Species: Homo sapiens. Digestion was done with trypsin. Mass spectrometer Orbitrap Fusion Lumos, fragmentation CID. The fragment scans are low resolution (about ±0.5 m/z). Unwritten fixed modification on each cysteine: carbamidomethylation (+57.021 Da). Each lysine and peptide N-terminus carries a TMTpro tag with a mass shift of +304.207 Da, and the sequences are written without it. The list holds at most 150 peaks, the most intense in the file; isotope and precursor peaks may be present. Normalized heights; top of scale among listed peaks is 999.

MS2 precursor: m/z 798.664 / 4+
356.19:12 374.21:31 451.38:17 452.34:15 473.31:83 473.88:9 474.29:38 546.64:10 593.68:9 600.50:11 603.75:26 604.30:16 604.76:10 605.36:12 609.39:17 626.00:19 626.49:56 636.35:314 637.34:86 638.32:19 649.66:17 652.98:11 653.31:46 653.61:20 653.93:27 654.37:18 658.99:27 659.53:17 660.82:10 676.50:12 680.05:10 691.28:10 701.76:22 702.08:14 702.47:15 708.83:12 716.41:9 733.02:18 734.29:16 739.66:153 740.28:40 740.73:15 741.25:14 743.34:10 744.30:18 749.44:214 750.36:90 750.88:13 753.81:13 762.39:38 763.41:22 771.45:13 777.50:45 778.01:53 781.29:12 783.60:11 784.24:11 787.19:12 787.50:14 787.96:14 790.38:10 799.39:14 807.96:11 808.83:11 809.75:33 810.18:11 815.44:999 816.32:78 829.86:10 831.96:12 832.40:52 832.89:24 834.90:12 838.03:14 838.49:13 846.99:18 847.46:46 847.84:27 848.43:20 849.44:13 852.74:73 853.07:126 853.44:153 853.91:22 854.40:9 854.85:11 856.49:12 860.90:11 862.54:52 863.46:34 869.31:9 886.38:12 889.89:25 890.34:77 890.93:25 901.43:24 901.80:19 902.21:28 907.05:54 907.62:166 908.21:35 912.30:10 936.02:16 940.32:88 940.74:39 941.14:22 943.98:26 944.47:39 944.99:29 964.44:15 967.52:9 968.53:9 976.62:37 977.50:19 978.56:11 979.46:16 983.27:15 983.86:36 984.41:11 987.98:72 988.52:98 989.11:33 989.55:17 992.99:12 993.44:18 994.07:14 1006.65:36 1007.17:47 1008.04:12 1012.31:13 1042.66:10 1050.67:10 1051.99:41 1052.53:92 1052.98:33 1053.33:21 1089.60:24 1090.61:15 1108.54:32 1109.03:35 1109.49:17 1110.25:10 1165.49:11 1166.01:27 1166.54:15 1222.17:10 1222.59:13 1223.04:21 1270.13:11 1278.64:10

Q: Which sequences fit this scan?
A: FFYSDQNVDSRDPVQLNLLYVQAR [99%]

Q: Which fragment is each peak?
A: 374.21 = y3, 473.31 = y4, 636.35 = y5, 749.44 = y6, 862.54 = y7, 976.62 = y8, 1089.60 = y9, 943.98 = y16++, 762.39 = b3, 889.89 = b12++, 987.98 = b14++, 1051.99 = b15++, 1108.54 = b16++, 815.44 = b18+++, 637.34 = y5 M+1, 750.36 = y6 M+1, 763.41 = b3 M+1, 863.46 = y7 M+1, 977.50 = y8 M+1, 1090.61 = y9 M+1